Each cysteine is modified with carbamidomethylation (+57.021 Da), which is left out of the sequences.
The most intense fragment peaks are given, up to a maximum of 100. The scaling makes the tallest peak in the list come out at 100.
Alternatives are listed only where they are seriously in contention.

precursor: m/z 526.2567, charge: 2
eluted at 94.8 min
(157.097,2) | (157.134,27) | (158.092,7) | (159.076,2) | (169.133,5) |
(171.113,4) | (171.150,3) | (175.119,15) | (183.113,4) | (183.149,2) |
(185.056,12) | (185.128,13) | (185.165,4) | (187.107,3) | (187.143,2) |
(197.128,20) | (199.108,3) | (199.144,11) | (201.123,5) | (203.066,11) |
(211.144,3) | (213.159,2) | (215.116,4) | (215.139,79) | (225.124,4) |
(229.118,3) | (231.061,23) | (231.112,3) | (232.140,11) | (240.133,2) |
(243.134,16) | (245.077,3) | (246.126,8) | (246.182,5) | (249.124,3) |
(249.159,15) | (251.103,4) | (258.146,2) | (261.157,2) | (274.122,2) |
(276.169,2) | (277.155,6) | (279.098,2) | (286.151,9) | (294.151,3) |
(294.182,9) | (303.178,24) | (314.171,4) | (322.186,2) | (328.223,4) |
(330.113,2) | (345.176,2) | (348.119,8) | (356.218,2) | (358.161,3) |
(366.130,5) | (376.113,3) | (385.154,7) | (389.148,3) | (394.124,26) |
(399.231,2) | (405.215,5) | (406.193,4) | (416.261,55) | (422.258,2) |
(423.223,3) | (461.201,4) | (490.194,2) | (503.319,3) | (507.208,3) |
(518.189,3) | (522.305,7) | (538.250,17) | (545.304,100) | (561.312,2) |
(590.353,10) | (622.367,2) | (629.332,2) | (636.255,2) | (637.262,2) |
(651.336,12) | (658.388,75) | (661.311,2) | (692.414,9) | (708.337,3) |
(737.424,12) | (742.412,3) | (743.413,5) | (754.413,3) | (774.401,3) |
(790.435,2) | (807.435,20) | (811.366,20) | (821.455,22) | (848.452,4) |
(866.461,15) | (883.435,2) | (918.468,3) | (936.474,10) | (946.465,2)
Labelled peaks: {"internal IA-CO": 157.134, "y1-NH3": 158.092, "y1": 175.119, "internal IA": 185.128, "a2": 203.066, "y2-NH3": 215.116, "internal LE-CO": 215.139, "internal LE-H2O": 225.124, "b2": 231.061, "y2": 232.140, "internal LE": 243.134, "internal YL-CO": 249.159, "internal DY-CO": 251.103, "internal YL": 277.155, "internal DY": 279.098, "y3-NH3": 286.151, "y3": 303.178, "internal EIA": 314.171, "internal LEI": 356.218, "a3": 366.130, "b3-H2O": 376.113, "b3": 394.124, "y4-NH3": 399.231, "y4": 416.261, "b4": 507.208, "y5": 545.304, "b5": 636.255, "y6": 658.388, "y7": 821.455, "y8-H2O": 918.468, "y8": 936.474}
Hits:
1. DDYLEIAGR 0.99
Elemental formula: C45H70N12O17; Theoretical neutral mass: 1050.4982 Da; Mass error: +0.6 ppm; Explained intensity: 63%; Bonds covered: 8 of 8; Species: Aquifex aeolicus; Termini: one end was not made by the enzyme; Residues the ladder does not order: none

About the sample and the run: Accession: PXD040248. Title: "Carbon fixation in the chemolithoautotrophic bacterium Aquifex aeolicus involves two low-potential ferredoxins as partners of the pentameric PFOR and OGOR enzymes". This sample is of Aquifex aeolicus origin. The enzyme used for digestion was trypsin. MS2 spectra: HCD, acquired on Q Exactive.